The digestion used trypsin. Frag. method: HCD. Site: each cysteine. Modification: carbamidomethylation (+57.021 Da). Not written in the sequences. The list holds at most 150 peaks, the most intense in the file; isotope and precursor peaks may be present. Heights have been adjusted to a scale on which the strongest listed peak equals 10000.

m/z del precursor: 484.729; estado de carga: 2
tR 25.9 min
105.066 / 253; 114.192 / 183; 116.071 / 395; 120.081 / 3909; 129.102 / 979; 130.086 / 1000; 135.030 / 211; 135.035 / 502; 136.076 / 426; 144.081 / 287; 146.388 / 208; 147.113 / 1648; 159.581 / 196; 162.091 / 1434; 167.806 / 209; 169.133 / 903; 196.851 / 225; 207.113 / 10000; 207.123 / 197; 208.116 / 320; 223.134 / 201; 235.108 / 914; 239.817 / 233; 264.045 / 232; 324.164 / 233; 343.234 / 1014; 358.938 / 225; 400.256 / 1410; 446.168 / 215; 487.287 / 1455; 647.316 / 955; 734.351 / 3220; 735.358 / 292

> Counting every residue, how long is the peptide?
Residues: 9.

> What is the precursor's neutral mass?
It is 967.443 Da, since (m/z − 1.00728) × 2 gives that value.

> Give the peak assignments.
147.113 is y_1; 343.234 is y_3; 400.256 is y_4; 487.287 is y_5; 647.316 is y_6; 324.164 is y_6 2+; 734.351 is y_7; 235.108 is b_2; 129.102 is y_1-H2O; 130.086 is y_1-NH3; 207.113 is a_2; 120.081 is immonium F; 208.116 is a_2 13C; 735.358 is y_7 13C

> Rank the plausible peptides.
SFSCSGPVK
Confidence: 0.99
Also possible: none

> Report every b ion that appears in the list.
b2.